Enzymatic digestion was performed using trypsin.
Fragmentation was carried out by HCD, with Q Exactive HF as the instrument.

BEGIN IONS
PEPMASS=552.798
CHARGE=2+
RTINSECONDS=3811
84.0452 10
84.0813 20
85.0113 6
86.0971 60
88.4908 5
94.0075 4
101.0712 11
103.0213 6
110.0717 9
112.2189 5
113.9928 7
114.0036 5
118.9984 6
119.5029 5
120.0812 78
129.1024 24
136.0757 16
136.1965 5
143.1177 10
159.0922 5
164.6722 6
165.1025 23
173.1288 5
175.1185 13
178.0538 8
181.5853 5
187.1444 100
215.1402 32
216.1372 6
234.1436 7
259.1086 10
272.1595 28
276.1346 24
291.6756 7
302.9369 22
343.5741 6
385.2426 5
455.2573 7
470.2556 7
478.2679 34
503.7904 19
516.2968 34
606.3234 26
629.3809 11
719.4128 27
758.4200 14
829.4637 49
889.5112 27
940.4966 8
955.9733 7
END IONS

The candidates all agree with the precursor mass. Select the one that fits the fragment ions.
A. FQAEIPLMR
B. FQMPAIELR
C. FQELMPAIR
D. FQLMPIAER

A, sequence FQAEIPLMR.

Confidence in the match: very high
Peak identities: E-H2O immonium at 84.0452, L/I immonium at 86.0971, Q immonium at 101.0712, F immonium at 120.0812, y(1) at 175.1185, b(2)-NH3 at 259.1086, b(2) at 276.1346, y(8)-H2O^2 at 470.2556, y(4) at 516.2968, y(5) at 629.3809, y(6) at 758.4200, y(7) at 829.4637, y(8)-NH3 at 940.4966